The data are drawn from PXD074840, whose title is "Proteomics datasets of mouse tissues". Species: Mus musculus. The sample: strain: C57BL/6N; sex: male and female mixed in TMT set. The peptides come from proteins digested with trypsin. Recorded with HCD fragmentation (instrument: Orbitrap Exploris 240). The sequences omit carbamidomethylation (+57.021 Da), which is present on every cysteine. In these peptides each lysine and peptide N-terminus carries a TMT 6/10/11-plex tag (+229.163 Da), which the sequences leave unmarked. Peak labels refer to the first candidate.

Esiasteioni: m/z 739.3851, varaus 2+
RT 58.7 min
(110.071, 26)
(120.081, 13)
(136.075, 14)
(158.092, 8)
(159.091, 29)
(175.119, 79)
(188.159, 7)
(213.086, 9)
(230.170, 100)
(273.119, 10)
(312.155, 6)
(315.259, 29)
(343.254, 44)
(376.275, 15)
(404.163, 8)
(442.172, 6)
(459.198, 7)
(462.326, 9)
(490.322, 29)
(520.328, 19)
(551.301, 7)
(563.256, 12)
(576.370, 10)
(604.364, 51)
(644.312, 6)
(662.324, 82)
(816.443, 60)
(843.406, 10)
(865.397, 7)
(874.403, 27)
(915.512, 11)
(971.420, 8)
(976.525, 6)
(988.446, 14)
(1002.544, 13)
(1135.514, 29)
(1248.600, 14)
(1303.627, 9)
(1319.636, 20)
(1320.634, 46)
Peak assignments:
175.119,y1
563.256,y4
662.324,y5
874.403,y7
988.446,y8
1135.514,y9
343.254,b1
490.322,b2
604.364,b3
816.443,b5
915.512,b6
1002.544,b7
158.092,y1-17
273.119,y2-17
459.198,y3-17
644.312,y5-18
971.420,y8-17
315.259,a1
462.326,a2
576.370,a3
213.086,int PD
312.155,int PDV
120.081,Imm-F
159.091,Imm-W
230.170,whole tag
Shortlist:
1. LFNPDVSWDR, 99%
Chemical formula: C65[13C]4H101N16[15N]O19 | Monoisotopic mass: 1476.7564 Da | Mass error: -0.5 ppm | Backbone bonds with an ion: 7 of 9 | Source protein: Cytochrome c oxidase subunit NDUFA4 (Ndufa4, Q62425) | Residues: 38-47 | Species: Mus musculus | Termini: one end was not made by the enzyme | Order not shown by the fragments: P4-D5, W8-D9